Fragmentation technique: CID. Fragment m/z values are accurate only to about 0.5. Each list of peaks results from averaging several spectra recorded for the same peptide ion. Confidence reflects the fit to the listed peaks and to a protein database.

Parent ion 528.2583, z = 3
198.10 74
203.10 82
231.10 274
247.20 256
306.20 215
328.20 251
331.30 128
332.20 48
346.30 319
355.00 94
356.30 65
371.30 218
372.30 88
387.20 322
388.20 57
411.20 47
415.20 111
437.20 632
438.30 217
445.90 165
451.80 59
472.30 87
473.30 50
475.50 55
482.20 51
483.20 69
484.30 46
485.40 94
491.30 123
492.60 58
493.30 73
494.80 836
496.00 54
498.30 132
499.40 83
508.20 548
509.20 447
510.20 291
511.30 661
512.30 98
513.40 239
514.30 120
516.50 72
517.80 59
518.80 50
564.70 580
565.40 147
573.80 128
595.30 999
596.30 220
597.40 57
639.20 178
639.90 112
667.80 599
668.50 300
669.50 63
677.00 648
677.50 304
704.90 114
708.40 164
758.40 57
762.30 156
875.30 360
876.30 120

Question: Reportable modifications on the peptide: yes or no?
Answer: No, there is none to report.

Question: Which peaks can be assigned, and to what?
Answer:
  203.10 a2
  231.10 b2
  306.20 y2
  328.20 b3
  411.20 y7++
  437.20 y3
  494.80 b9++
  508.20 y4
  511.30 y9++
  564.70 b11-H2O++
  573.80 b11++
  595.30 y5
  596.30 y5 13C
  639.20 b12++
  677.00 y12++
  704.90 b13++
  708.40 y6
  762.30 b7
  875.30 b8
  876.30 b8 13C

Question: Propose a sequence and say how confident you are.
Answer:
* TEPFSAELLSAMMR (high, 99%)

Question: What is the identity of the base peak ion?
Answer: The m/z 595.30 peak is y5, meaning the last 5 residues (SAMMR), charge 1+.

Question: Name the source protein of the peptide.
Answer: Guanine nucleotide-binding protein G(o) subunit alpha (Gnao1, P59215), residues 117 to 130.

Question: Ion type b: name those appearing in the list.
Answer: b2, b3, b7, b8, b9, b11, b12 and b13.

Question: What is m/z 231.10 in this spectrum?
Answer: It is b2 at m/z 231.10: the first 2 residues (TE), charge 1+.